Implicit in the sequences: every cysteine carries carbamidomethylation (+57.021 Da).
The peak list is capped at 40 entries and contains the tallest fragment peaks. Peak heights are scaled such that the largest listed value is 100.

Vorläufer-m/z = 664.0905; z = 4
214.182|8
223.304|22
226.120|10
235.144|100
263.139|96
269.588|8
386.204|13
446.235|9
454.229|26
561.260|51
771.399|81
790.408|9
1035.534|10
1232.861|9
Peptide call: YVLPGAIDPHVHYGVYTPIDEAAR [toss-up, 60%]; anything else [toss-up, 40%]
Observed mass: 2652.333 Da
Fragment matches:
mz,ion
446.235,y4
561.260,y5
771.399,y7
386.204,y7^2
263.139,b2
235.144,a2
226.120,internal PGA
454.229,internal PGAID

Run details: The sample was obtained from Nitrososphaera viennensis EN76. Recorded for this sample: strain: EN76; material: cells; treatment: copper limitation (TETA chelator); time: 13 days; extract: TRIzol protein extract. Proteolysis: trypsin. Source instrument: Q Exactive Plus. Fragments with a clear isotope pattern were recalculated as singly charged ions.